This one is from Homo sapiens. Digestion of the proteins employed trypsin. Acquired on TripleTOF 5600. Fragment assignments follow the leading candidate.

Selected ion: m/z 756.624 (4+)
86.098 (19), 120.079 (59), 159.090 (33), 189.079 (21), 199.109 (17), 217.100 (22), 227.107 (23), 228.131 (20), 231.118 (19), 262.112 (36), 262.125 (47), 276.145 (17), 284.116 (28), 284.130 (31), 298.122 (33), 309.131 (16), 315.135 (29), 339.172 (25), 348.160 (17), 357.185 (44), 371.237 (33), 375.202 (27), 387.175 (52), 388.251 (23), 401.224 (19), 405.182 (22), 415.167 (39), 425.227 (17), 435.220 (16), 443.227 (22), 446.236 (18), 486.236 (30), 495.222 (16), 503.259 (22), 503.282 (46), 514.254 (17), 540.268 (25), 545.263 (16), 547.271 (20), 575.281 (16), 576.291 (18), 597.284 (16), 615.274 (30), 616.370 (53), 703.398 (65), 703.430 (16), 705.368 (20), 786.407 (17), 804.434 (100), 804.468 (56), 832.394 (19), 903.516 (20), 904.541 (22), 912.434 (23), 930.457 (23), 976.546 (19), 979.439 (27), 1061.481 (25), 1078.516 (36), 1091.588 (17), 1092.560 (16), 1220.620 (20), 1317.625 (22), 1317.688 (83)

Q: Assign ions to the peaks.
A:
  804.434 y7
  1317.688 y12
  703.398 y6
  120.079 imm(F)
  616.370 y5
  503.282 y4
  357.185 b3-H2O
  415.167 internal-PEGM
  1078.516 b9
  159.090 imm(W)
  375.202 b3
  979.439 b8
  1061.481 b9-NH3
  388.251 y3
  443.227 internal-QQSV
  1220.620 y11
  903.516 y8
  86.098 imm(L/I)
  231.118 internal-MV
  832.394 b7-H2O
  446.236 b4
  1091.588 y10
  575.281 b5

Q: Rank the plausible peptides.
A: FNLAEFQEVWQQSVPEGMVTSLDQLK, confident, 99%

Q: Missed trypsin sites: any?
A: Missed sites: 0.

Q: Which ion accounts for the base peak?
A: m/z 804.434, ion y7, the last 7 residues (TSLDQLK), charge 1+.